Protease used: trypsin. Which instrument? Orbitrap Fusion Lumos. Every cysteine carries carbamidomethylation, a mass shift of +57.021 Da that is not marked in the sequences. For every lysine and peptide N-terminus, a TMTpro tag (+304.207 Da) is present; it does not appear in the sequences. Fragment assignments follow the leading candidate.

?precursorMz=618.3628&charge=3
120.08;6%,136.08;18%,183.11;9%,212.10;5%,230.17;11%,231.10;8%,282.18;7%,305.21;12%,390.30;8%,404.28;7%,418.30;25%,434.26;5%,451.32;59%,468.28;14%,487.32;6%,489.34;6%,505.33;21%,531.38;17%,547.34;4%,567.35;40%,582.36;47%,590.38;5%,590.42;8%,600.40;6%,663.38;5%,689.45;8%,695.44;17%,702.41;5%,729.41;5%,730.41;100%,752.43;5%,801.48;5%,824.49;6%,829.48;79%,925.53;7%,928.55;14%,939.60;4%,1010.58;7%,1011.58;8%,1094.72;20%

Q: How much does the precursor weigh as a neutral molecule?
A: The expression (m/z − 1.00728) × 3 evaluates to 1852.067 Da.

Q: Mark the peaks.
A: imm(Y) = 136.08 | int. TE = 231.10 | tag ion = 305.21 | y(1) = 451.32 | b(1) = 468.28 | b(2) = 567.35 | y(2) = 582.36 | y(3) = 695.44 | a(3) = 702.41 | b(3) = 730.41 | a(4) = 801.48 | y(4) = 824.49 | b(4) = 829.48 | y(5) = 925.53 | b(5) = 928.55 | b(6)-H2O = 1011.58

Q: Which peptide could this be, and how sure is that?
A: YVYVVTELMK
Probability correct: 99%

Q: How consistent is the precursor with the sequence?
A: That is an error of 0.0 ppm, since the calculated m/z is 618.3628.